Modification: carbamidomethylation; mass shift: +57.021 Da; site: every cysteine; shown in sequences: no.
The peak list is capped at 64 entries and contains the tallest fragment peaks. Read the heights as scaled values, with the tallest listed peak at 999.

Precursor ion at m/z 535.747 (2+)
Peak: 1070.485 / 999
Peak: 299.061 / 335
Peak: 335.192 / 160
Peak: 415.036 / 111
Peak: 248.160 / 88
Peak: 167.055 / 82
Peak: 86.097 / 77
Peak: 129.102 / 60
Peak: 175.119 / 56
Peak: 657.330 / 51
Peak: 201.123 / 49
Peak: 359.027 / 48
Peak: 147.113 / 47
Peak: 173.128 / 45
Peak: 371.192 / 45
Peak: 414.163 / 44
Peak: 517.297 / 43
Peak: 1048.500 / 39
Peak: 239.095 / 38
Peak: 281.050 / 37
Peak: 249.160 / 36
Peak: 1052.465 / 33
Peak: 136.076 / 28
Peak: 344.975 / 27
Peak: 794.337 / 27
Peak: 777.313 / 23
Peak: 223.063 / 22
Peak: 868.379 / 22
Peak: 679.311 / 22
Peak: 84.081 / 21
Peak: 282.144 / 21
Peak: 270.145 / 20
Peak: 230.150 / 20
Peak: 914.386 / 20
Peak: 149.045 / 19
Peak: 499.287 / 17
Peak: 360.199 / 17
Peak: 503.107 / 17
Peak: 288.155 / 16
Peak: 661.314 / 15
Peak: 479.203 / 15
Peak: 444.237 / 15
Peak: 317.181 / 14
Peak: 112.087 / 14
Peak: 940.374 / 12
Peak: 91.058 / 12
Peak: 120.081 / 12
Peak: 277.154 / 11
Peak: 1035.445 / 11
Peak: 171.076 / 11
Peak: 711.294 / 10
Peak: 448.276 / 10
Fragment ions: 175.119 = y1+; 360.199 = y3+; 657.330 = y6+; 794.337 = y7+; 479.203 = y8++; 277.154 = b2+; 414.163 = b3+; 711.294 = b6+; 777.313 = y7-NH3+; 940.374 = y8-NH3+; 249.160 = a2+; 1070.485 = parent+; 86.097 = L/I immonium; 112.087 = R-NH3 immonium; 136.076 = Y immonium
Putative IDs:
#1 LYDAPENAR with a sodium ion in place of a proton (+21.982 Da); the site is not settled, 40%

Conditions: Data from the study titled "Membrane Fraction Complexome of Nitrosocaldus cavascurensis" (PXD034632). Organism of origin: Candidatus Nitrosocaldus cavascurensis. Enzyme used for proteolysis: trypsin. Which instrument? Q Exactive HF. Note that fragments of known charge are reported as if singly charged.